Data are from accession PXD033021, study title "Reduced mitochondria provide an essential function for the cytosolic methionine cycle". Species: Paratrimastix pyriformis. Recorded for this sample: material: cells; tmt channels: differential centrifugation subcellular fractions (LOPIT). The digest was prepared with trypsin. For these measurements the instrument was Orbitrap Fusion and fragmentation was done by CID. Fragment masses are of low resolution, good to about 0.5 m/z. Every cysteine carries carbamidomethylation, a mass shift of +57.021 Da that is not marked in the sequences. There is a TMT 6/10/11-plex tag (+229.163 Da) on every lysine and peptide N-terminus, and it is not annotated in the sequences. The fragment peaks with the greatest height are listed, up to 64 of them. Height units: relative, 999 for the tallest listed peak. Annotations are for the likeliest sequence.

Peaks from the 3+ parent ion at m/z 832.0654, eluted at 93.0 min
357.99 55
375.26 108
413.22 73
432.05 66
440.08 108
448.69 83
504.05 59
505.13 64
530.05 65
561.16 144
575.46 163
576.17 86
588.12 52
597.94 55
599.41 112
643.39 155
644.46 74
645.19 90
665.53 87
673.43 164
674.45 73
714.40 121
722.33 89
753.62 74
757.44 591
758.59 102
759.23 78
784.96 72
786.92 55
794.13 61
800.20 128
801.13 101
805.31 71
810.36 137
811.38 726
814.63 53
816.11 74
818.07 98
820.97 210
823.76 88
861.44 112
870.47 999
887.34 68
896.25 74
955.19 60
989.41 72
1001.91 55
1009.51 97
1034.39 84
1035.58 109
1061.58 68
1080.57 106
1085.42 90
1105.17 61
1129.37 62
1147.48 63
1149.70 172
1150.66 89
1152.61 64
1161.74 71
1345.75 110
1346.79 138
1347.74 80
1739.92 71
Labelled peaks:
y4	440.08
y8	887.34
y9 +F	1034.39
y10 +L	1147.48
y12 +PT	1345.75
y12^2	673.43
y13^2 +C	753.62
b5	643.39
b6 +A	714.40
b7 +M[Oxidation]	861.44
b8 +Q	989.41
b9 +C	1149.70
b9^2	575.46
y8-NH3	870.47
b11-H2O^2	665.53
b9 M+1	1150.66
Candidate: VGAGEAM[Oxidation]QCPTLFENGFGAHR
Match confidence: 99%
Modified residues: oxidation on M7; Formula: C104[13C]4H165N30[15N]O33S2; Mass error: +0.5 ppm; Share of listed intensity explained: 34%; Protein's organism: Paratrimastix pyriformis